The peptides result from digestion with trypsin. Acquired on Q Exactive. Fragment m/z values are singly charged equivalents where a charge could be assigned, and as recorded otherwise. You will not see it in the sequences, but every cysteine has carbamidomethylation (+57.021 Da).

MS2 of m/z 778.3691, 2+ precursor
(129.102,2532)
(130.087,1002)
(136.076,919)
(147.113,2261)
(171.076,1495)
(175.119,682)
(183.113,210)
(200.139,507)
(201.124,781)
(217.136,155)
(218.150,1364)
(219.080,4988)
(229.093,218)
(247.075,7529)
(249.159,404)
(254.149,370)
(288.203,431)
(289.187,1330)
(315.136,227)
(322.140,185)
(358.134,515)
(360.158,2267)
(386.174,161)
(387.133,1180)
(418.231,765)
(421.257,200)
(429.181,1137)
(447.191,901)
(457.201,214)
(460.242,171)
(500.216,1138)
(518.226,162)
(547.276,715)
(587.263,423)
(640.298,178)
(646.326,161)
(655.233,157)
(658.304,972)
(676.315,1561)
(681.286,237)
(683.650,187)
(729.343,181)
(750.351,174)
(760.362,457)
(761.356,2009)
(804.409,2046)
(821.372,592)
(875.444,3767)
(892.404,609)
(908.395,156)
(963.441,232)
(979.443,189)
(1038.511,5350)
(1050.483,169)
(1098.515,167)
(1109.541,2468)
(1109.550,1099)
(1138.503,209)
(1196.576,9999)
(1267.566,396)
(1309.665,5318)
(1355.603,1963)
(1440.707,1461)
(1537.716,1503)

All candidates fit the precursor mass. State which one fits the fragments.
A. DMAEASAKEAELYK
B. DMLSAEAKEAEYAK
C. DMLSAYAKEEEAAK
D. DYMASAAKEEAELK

C, namely DMLSAYAKEEEAAK. How many b and y ions match? 4 for A, 11 for B, 20 for C and 2 for D.

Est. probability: 99%
Interpreted peaks: 129.102 -> y1-H2O | 130.087 -> y1-NH3 | 136.076 -> Y immonium | 147.113 -> y1 | 200.139 -> y2-H2O | 201.124 -> y2-NH3 | 218.150 -> y2 | 219.080 -> a2 | 247.075 -> b2 | 289.187 -> y3 | 322.140 -> int. SAY | 360.158 -> b3 | 418.231 -> y4 | 429.181 -> b4-H2O | 447.191 -> b4 | 500.216 -> b5-H2O | 518.226 -> b5 | 547.276 -> y5 | 646.326 -> y12-H2O++ | 658.304 -> y6-H2O | 676.315 -> y6 | 681.286 -> b6 | 804.409 -> y7 | 875.444 -> y8 | 1038.511 -> y9 | 1109.550 -> y10 | 1138.503 -> b10 | 1196.576 -> y11 | 1267.566 -> b11 | 1309.665 -> y12 | 1440.707 -> y13